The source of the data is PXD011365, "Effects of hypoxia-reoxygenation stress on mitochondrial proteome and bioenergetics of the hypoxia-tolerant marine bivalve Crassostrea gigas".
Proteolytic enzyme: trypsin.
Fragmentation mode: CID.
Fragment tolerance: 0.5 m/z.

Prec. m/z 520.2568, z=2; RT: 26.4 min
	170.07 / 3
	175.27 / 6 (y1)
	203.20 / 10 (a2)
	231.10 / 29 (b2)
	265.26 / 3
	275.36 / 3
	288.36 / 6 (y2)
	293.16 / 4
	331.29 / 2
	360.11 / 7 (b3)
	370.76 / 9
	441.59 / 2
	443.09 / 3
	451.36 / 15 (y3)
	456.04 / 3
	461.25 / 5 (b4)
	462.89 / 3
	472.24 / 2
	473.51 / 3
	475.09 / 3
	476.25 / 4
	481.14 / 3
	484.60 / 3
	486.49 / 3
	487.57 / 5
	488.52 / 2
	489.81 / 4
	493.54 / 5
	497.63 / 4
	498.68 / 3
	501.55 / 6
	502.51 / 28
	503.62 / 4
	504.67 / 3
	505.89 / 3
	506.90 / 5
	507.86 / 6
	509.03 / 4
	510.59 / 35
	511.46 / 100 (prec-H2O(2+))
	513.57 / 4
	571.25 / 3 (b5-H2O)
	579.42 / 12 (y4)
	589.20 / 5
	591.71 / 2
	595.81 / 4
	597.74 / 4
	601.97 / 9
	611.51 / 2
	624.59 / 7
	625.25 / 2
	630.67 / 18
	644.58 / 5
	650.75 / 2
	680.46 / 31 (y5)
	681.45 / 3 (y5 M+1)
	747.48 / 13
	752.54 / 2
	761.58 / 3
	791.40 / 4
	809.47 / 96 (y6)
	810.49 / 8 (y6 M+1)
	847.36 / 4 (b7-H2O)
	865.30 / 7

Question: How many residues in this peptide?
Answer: 8 amino acid residues.

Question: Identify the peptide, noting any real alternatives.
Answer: {"TEETQYLR": "very strong"}

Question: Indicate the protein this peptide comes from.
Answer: FHA domain-containing protein (A0A8W8KBA0), residues 1273 to 1280; it is shared, with other genes numbering 3.

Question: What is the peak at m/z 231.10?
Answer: m/z 231.10 corresponds to b2, i.e. the first 2 residues (TE), charge 1+.

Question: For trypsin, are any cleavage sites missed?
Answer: No site was missed.